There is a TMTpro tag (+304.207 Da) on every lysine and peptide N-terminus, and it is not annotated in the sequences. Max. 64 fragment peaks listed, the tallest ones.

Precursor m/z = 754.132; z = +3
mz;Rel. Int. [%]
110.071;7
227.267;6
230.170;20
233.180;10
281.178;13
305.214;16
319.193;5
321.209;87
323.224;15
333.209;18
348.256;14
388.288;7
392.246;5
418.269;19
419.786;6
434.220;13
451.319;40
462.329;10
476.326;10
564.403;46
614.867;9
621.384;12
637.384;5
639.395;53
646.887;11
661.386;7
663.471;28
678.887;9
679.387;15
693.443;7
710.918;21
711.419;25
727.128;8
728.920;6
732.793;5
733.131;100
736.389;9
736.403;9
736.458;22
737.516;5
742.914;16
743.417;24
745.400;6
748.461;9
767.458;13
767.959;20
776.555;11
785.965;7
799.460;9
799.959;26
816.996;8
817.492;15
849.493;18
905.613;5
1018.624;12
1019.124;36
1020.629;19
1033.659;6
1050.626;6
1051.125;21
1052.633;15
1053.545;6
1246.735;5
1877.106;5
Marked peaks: 451.319 -> y_1 | 564.403 -> y_2 | 663.471 -> y_3 | 776.555 -> y_4 | 1033.659 -> y_6 | 737.516 -> b_1 | 419.786 -> b_2++ | 476.326 -> b_3++ | 678.887 -> b_6++ | 742.914 -> b_7++ | 799.460 -> b_8++ | 732.793 -> p-CH4SO+++ | 748.461 -> p-NH3+++ | 305.214 -> intact tag | 679.387 -> b_6++ M+1 | 743.417 -> b_7++ M+1
Hits:
#1 KTIM(ox)EEQLVLK: very high
Modifications: oxidation on M4
Calculated monoisotopic mass: 2259.3694 Da
Share of listed intensity explained: 24%
Cleavages seen: 9 of 10
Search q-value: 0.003
Protein match: Complex I assembly factor ACAD9, mitochondrial (ACAD9, Q9H845)
Species: Homo sapiens
Observed mass: 2259.374 Da
Stretches of unproven order: M4-E5

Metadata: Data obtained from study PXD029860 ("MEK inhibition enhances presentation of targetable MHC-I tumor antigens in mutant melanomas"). The sample material stems from Homo sapiens. Recorded for this sample: strain: SK-MEL-28; material: melanoma cells. Proteolysis: trypsin. Measured on Orbitrap Exploris 480 (HCD).